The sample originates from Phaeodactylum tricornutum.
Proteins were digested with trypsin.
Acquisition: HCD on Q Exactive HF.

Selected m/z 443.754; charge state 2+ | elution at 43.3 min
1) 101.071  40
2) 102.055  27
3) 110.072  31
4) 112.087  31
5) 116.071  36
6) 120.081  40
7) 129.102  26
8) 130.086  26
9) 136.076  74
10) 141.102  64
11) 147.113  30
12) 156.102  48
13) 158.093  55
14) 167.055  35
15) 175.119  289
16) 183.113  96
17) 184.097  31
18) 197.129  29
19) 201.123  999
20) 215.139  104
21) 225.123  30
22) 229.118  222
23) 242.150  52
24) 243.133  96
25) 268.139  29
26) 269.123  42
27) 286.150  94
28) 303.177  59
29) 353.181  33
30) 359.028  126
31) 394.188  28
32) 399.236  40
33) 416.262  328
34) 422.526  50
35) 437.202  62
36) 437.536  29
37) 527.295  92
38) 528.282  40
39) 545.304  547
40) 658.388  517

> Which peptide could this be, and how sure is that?
DLIELQR
Posterior probability: 99%

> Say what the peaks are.
y1 (175.119); y2 (303.177); y3 (416.262); y4 (545.304); y5 (658.388); b2 (229.118); y1-NH3 (158.093); y2-NH3 (286.150); y3-NH3 (399.236); y4-H2O (527.295); y4-NH3 (528.282); a2 (201.123); internal-IE-CO (215.139); internal-IE-H2O (225.123); internal-LQ (242.150); internal-IE (243.133); immonium Q (101.071); immonium E (102.055); immonium R-NH3 (112.087)